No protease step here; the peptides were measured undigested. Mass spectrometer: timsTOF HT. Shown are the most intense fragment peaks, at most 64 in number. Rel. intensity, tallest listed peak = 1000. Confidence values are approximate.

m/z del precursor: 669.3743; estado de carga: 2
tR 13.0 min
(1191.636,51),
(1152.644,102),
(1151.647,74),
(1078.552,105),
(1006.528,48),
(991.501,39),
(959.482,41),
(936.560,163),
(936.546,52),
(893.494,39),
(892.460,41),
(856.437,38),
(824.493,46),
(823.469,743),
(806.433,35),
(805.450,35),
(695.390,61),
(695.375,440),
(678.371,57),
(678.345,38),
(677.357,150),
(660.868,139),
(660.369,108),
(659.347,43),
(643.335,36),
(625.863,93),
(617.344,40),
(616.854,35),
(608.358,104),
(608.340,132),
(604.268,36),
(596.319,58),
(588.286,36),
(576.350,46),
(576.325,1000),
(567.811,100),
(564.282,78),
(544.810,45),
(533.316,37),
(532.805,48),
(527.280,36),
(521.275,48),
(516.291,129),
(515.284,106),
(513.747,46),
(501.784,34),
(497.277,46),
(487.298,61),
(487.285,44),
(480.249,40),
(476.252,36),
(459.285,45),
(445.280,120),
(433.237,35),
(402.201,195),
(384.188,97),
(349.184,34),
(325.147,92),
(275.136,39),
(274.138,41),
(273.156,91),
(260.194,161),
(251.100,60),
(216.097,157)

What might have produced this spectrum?
1) SVSQIKSYGQLK | 99%

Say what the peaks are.
- SQ internal, 216.097
- y2, 260.194
- b3, 274.138
- b4-H2O, 384.188
- b4, 402.201
- y4, 445.280
- a5, 487.285
- b5-H2O, 497.277
- b5, 515.284
- y9(2+), 532.805
- y10-NH3(2+), 567.811
- y10(2+), 576.325
- b11(2+), 596.319
- y5, 608.340
- y11-H2O(2+), 616.854
- y11-NH3(2+), 617.344
- y11(2+), 625.863
- precursor-H2O(2+), 660.369
- precursor-NH3(2+), 660.868
- y6-H2O, 677.357
- y6-NH3, 678.345
- y6, 695.375
- y7-H2O, 805.450
- y7-NH3, 806.433
- y7, 823.469
- y8, 936.546
- b10, 1078.552
- y10, 1151.647
- y10 isotope, 1152.644
- b11, 1191.636